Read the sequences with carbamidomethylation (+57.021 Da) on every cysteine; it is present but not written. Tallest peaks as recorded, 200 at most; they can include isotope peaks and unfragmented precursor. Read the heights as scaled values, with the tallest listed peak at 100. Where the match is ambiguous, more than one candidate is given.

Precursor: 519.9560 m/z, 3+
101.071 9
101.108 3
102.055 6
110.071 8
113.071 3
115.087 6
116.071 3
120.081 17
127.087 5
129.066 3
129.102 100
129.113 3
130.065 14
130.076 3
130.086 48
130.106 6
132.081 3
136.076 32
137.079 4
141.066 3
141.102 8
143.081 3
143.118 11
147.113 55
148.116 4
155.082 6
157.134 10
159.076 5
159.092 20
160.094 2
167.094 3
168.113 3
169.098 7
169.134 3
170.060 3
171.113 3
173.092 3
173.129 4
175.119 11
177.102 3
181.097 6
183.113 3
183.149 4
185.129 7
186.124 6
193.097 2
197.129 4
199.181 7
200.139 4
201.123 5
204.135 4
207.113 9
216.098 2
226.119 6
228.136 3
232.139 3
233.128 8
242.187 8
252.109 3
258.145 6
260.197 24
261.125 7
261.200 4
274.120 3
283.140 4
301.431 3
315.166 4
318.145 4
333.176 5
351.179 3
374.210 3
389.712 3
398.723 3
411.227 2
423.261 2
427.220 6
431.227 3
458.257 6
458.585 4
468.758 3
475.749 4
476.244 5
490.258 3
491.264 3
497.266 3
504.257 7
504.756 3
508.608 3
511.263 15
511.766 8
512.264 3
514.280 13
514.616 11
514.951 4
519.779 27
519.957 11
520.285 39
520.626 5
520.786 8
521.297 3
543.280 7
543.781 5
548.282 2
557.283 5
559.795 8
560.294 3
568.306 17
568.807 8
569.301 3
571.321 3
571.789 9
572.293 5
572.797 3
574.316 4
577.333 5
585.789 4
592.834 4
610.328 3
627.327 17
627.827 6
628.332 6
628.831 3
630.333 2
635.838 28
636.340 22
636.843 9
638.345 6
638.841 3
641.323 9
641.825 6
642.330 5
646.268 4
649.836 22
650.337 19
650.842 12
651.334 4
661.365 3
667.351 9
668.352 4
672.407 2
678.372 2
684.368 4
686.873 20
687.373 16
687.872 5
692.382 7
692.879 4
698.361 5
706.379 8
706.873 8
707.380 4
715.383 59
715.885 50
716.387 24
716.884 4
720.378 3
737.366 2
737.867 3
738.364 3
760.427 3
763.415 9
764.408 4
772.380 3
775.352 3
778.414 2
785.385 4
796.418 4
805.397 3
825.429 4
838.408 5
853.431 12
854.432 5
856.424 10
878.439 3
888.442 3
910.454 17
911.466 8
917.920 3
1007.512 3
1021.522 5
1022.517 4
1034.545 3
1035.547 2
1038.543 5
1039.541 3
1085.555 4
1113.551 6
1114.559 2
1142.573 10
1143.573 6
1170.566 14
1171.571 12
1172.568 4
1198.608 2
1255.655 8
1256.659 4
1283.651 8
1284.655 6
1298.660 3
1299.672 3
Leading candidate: KGPQIRDWGPYLK
Probability: 0.99
Alternatives: none
Elemental formula: C73H112N20O18 | Monoisotopic mass: 1556.8463 Da | Mass error: -0.1 ppm | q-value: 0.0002 | Measured neutral mass: 1556.846 Da | Stretches of unproven order: none
Ions assigned:
147.113: y1
260.197: y2
423.261: y3
577.333: y5
763.415: y6
878.439: y7
1034.545: y8
574.316: y9++
638.345: y10++
686.873: y11++
715.383: y12++
186.124: b2
491.264: b8++
1038.543: b9
568.306: b10++
1298.660: b11
649.836: b11++
706.379: b12++
129.102: y1-H2O
130.086: y1-NH3
242.187: y2-H2O
168.113: b2-H2O
169.098: b2-NH3
778.414: b7-NH3
389.712: b7-NH3++
1021.522: b9-NH3
511.263: b9-NH3++
559.795: b10-NH3++
641.323: b11-NH3++
101.108: a1
514.280: parent-NH3+++
519.957: parent+++
127.087: GP-CO internal
155.082: GP internal
226.119: PQ internal
233.128: PY-CO internal
261.125: PY internal
283.140: GPQ internal
318.145: GPY internal
374.210: PYL internal
431.227: GPYL internal
610.328: PQIRD internal
101.071: imm Q
129.113: imm R
136.076: imm Y
159.092: imm W
137.079: imm Y isotope
148.116: y1 isotope
160.094: imm W isotope
261.200: y2 isotope
511.766: b9-NH3++ isotope
512.264: b9-NH3++ 2nd isotope
514.616: parent-NH3+++ isotope
514.951: parent-NH3+++ 2nd isotope
560.294: b10-NH3++ isotope
568.807: b10++ isotope
638.841: y10++ isotope
641.825: b11-NH3++ isotope
642.330: b11-NH3++ 2nd isotope
650.337: b11++ isotope
650.842: b11++ 2nd isotope
687.373: y11++ isotope
687.872: y11++ 2nd isotope
715.885: y12++ isotope
716.387: y12++ 2nd isotope
716.884: y12++ 3rd isotope
1022.517: b9-NH3 isotope
1035.547: y8 isotope
1039.541: b9 isotope
1299.672: b11 isotope

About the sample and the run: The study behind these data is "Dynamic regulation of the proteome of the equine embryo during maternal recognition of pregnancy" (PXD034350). This one is from Equus caballus. Proteins were cut into peptides with trypsin. Tandem mass spectra were obtained on Q Exactive HF by means of HCD fragmentation.